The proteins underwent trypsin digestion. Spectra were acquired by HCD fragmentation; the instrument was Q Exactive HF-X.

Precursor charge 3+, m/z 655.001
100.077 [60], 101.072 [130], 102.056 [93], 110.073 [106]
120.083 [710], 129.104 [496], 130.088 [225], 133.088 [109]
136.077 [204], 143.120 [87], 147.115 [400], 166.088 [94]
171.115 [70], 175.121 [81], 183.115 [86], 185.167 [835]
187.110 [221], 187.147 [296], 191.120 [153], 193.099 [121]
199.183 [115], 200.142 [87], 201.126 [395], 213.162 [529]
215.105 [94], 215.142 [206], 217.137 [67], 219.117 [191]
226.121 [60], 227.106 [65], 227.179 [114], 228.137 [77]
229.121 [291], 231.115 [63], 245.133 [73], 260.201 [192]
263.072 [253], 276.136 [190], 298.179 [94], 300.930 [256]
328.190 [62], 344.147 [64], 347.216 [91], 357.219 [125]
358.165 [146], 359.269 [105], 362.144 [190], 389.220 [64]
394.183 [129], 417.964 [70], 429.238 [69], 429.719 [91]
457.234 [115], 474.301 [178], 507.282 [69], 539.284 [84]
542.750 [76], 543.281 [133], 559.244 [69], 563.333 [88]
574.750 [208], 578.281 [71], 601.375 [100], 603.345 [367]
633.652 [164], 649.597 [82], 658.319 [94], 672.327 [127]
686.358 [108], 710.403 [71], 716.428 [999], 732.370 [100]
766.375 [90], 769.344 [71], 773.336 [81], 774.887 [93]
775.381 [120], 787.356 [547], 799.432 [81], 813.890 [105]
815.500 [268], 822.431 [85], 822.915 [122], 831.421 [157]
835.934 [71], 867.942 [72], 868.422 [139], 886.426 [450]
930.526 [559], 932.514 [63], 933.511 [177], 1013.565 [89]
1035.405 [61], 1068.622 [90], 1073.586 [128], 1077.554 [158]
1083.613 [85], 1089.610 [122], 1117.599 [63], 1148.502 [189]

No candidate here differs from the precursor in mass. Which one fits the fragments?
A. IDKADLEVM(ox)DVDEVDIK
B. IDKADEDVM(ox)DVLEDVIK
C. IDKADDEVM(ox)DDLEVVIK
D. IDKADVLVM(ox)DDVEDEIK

Option B: IDKADEDVM(ox)DVLEDVIK. The number of matched b and y ions is 8 for A, 19 for B, 15 for C and 7 for D.

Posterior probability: 99%
Assignments: 102.056 is immonium E; 129.104 is y1-18; 130.088 is y1-17; 147.115 is y1; 201.126 is a2; 229.121 is b2; 260.201 is y2; 328.190 is DVL internal; 344.147 is EDV internal; 357.219 is b3; 358.165 is LED internal; 359.269 is y3; 362.144 is DVM(ox) internal; 394.183 is b7^2; 457.234 is DVLE internal; 474.301 is y4; 507.282 is y9-64^2; 539.284 is y9^2; 543.281 is b5; 574.750 is b10^2; 603.345 is y5; 672.327 is b6; 716.428 is y6; 769.344 is b7-18; 787.356 is b7; 815.500 is y7; 835.934 is y15-64^2; 867.942 is y15^2; 868.422 is b8-18; 886.426 is b8; 930.526 is y8; 1013.565 is y9-64; 1077.554 is y9; 1148.502 is b10